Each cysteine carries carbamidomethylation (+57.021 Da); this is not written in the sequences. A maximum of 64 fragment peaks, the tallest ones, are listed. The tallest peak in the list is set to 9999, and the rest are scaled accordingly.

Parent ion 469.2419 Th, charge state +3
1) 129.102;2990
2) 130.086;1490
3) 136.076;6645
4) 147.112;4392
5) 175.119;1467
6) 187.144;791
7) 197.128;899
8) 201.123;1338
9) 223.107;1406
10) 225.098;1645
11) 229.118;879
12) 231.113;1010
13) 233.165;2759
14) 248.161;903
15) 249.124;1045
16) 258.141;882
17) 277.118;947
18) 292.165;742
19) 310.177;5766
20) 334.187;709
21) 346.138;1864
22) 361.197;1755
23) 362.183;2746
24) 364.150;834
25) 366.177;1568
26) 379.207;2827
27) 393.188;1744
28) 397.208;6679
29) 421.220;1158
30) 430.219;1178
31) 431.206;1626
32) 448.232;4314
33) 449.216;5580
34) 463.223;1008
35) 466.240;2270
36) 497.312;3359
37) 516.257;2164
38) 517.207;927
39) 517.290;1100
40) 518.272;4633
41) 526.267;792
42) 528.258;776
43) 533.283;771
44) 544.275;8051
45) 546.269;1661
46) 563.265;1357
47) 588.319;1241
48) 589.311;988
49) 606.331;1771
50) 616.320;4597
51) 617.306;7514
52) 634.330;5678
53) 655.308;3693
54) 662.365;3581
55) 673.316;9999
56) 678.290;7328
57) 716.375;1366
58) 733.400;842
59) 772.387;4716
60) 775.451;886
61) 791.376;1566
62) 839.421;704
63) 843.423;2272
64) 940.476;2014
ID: QIHSPAVEFSYK (confidence 99%)
Mods: none; Mass error: +0.1 ppm; Cleavages seen: 9 of 11; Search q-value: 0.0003; Protein: Uncharacterized protein (g.22117, A0A1B6EJT4); Residues: 113-124; Neutral mass: 1404.704 Da; Cleavage: one end was not made by the enzyme; Order not shown by the fragments: Q1-H3
Assignments:
ion	m/z
y1-H2O	129.10
y1-NH3	130.09
immonium Y	136.08
y1	147.11
VE-CO internal	201.12
HS internal	225.10
VE internal	229.12
EF-CO internal	249.12
EF internal	277.12
y2-H2O	292.17
y2	310.18
EFS-H2O internal	346.14
b3-H2O	361.20
b3-NH3	362.18
EFS internal	364.15
b3	379.21
HSPA internal	393.19
y3	397.21
b4-H2O	448.23
b4-NH3	449.22
b4	466.24
y4-H2O	526.27
y4	544.28
b5-NH3	546.27
a6	606.33
b6-H2O	616.32
b6-NH3	617.31
b6	634.33
y5-H2O	655.31
y5	673.32
b7-NH3	716.38
b7	733.40
y6	772.39
y7	843.42
y8	940.48

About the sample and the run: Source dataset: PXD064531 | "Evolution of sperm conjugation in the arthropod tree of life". The sample: organism: Cuerna striata; material: spermatostyles (pooled from several males); extract: SDS-PAGE gel slice, in-gel tryptic digest; fraction: gel slice 4. Digestion was done with trypsin. Spectrometer: Orbitrap Fusion Lumos.